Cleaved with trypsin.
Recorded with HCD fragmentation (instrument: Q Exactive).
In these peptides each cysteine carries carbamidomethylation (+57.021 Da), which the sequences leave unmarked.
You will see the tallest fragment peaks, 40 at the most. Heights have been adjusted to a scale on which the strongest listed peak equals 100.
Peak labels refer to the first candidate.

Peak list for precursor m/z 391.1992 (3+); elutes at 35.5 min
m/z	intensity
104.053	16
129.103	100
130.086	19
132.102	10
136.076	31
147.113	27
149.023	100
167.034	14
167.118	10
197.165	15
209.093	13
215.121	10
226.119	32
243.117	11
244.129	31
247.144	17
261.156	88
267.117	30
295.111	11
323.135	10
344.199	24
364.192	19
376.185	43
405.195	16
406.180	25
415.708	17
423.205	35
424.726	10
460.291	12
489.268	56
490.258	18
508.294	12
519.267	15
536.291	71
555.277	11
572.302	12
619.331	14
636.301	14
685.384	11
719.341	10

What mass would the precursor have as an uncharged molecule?
M = (m/z − 1.00728) × 3 = 1170.576 Da.

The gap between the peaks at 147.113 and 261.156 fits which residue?
Observed 114.043, residue mass 114.043, matched to asparagine (N).

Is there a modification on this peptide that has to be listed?
Yes, it bears oxidation on M5.

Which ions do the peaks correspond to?
imm M at 104.053, y_1-H2O at 129.103, y_1-NH3 at 130.086, imm Y at 136.076, y_1 at 147.113, b_2-NH3 at 243.117, y_2-NH3 at 244.129, y_2 at 261.156, int. MY-CO at 267.117, int. MY at 295.111, y_3 at 376.185, b_3-H2O at 405.195, b_3-NH3 at 406.180, b_3 at 423.205, y_4 at 489.268, a_4 at 508.294, b_4-NH3 at 519.267, b_4 at 536.291, y_5-CH4SO at 572.302, b_5-CH4SO at 619.331, y_5 at 636.301, y_6-CH4SO at 685.384

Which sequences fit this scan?
KMYLM(ox)LDNK
Confidence: high

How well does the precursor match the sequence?
Using the theoretical m/z of 391.1998, one obtains an error of -1.6 ppm.

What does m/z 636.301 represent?
m/z: 636.301 | Ion: y_5 | Description: the last 5 residues (MLDNK), charge 1+